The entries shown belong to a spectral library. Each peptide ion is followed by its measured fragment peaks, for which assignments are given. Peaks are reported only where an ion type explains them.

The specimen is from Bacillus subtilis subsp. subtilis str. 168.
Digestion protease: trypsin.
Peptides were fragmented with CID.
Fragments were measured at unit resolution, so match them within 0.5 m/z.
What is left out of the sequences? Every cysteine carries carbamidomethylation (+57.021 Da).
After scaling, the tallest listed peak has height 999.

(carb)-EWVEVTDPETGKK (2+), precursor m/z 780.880
* 341.2,21 b2-H2O
* 359.1,139 b2
* 415.2,70 y4-H2O
* 433.4,28 y4
* 458.2,188 b3
* 459.2,31 b3 iso1
* 587.3,256 b4
* 588.3,26 b4 iso1
* 641.4,41 y6-H2O
* 659.4,999 y6
* 660.4,126 y6 iso1
* 686.3,108 b5
* 687.1,31 b5 iso1
* 694.9,178 y12++
* 769.4,44 b6-H2O
* 772.2,95 prec-H2O++
* 875.5,391 y8
* 876.5,76 y8 iso1
* 974.6,226 y9
* 975.6,41 y9 iso1
* 1103.6,322 y10
* 1104.6,86 y10 iso1
Confidence in the match: high